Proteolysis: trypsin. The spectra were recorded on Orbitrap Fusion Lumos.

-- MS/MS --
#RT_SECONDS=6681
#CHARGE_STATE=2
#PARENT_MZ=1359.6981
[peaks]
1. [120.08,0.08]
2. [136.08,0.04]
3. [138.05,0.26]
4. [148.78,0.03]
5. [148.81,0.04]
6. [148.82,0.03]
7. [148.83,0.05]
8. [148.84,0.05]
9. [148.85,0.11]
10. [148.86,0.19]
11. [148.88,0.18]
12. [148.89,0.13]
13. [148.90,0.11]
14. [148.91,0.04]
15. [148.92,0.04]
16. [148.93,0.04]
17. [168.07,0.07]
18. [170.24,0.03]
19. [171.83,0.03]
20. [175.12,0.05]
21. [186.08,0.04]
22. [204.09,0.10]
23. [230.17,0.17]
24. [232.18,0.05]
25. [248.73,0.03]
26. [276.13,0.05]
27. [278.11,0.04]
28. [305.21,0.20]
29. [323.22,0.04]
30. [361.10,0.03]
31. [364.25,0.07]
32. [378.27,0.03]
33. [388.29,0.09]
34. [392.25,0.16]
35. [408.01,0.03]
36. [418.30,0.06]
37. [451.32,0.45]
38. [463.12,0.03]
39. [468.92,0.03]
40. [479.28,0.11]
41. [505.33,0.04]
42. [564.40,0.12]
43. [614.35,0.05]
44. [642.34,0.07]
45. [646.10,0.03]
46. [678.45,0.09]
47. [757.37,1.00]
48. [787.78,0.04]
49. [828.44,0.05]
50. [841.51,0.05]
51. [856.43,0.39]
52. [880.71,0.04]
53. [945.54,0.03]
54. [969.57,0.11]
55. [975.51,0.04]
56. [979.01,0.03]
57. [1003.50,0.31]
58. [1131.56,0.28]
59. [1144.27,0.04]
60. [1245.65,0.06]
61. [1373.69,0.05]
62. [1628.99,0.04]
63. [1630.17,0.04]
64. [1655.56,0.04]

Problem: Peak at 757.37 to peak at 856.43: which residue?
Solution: It works out to 99.06, which fits valine (V) (residue mass 99.07).

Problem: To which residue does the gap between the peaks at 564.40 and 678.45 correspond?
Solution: Gap 114.05: asparagine (N), residue mass 114.04.

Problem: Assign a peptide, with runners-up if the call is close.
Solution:
1. (+304.21)-SSYDVFQLEFNDGAYNIK(+304.21) (prob. 99%)

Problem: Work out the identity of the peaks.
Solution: 120.08 -> F immonium, 136.08 -> Y immonium, 276.13 -> internal FQ, 278.11 -> internal YN, 305.21 -> whole tag, 364.25 -> a1, 392.25 -> b1, 451.32 -> y1, 479.28 -> b2, 564.40 -> y2, 614.35 -> a3, 642.34 -> b3, 678.45 -> y3, 757.37 -> b4, 828.44 -> a5, 841.51 -> y4, 856.43 -> b5, 969.57 -> y6, 975.51 -> a6, 1003.50 -> b6, 1131.56 -> b7, 1373.69 -> b9

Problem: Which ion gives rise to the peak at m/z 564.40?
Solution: The signal at m/z 564.40 corresponds to y2, namely the last 2 residues (IK), charge 1+.